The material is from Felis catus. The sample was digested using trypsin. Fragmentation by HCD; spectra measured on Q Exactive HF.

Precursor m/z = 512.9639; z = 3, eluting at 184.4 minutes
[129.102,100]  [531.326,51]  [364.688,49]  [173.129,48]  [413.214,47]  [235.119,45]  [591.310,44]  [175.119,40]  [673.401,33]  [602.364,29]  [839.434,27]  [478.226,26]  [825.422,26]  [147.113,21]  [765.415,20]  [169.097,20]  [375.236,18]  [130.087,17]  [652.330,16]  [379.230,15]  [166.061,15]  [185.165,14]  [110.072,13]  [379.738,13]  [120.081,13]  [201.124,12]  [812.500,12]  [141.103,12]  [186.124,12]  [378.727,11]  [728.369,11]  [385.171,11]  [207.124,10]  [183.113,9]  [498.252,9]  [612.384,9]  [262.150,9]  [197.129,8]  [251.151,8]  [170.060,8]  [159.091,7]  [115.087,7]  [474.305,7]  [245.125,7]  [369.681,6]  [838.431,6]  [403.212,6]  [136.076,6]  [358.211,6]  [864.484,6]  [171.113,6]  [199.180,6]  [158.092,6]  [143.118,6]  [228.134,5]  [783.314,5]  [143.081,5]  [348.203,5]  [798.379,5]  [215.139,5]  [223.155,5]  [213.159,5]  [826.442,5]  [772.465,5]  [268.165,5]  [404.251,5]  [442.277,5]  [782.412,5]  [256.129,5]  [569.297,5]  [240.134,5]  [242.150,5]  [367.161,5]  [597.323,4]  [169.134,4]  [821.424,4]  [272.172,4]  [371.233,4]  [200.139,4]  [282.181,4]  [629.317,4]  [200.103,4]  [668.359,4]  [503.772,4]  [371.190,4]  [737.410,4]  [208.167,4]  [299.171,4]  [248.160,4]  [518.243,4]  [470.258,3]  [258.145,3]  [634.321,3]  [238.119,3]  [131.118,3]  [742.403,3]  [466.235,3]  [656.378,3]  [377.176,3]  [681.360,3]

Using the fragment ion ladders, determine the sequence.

Since the precursor at m/z 512.9639 has charge 3+, its neutral mass is 1535.870 Da.

The y series is read from the C-terminus and starts from water plus a proton (19.018):
y1 175.119: +156.101 = R
y2 262.150: +87.031 = S
y3 375.236: +113.086 = L/I
y4 474.305: +99.069 = V
y5 531.326: +57.021 = G
y6 602.364: +71.038 = A
y7 673.401: +71.037 = A
y8 772.465: +99.064 = V
Last y ion to whole peptide (MH+): 764.41 = residues not identified by this step

b ions: N-terminus first, starting mass one proton (1.007):
b2 169.097: +168.090 = a gap that could be A + P
b3 268.165: +99.068 = V
b(n) 652.330: +384.165 = residues not identified by this step
b(n) 765.415: +113.085 = L/I
b(n) 864.484: +99.069 = V

Partial sequence: [168.090 Da]V[384.165 Da]LVAAGVLSR. Leu and Ile weigh the same, so both are written L.

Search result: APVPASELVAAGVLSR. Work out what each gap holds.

168.090 = AP (calculated 168.090)
384.165 = PASE (calculated 384.164)
Total: 1535.867 Da calculated, 1535.870 Da from the precursor.

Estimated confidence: 99%
Ions assigned: y5 at 531.33 | y1 at 175.12 | y7 at 673.40 | y6 at 602.36 | b8 at 765.42 | b2 at 169.10 | y3 at 375.24 | b7 at 652.33 | a2 at 141.10 | int PASE at 385.17 | y2 at 262.15 | y4 at 474.31 | y2-NH3 at 245.13 | y3-NH3 at 358.21 | b9 at 864.48 | y1-NH3 at 158.09 | int AGV at 228.13 | y8 at 772.47 | b3 at 268.17 | int PAS at 256.13 | int VAA at 242.15 | int PASELV at 597.32 | int AAG at 200.10 | int VAAG at 299.17 | b7-H2O at 634.32 | int PAS-H2O at 238.12 | y7-NH3 at 656.38